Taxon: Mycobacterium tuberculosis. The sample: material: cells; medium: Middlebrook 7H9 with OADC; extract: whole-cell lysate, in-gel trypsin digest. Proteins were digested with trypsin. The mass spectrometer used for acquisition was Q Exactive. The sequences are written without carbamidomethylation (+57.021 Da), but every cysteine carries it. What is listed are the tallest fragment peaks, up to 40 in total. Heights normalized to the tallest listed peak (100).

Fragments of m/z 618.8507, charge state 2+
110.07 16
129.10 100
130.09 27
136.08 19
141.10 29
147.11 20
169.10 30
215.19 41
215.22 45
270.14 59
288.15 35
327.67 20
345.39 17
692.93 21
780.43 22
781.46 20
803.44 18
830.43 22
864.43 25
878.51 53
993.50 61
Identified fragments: {"110.07": "imm. H", "129.10": "y(1)-H2O", "130.09": "y(1)-NH3", "147.11": "y(1)", "270.14": "b(3)-H2O", "288.15": "b(3)", "781.46": "y(7)", "864.43": "b(9)", "878.51": "y(8)"}
Best hit: SSLAPHEAALLK
Assignment confidence: very likely
PTMs: none | Chemical formula: C55H93N15O17 | Mass error: -0.4 ppm | Explained intensity: 51% | Bonds covered: 5 of 11 | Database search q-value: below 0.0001 | Protein's organism: Mycobacterium tuberculosis | Measured neutral mass: 1235.687 Da | Order not fixed by the main ion series: S1-L3, H6-A9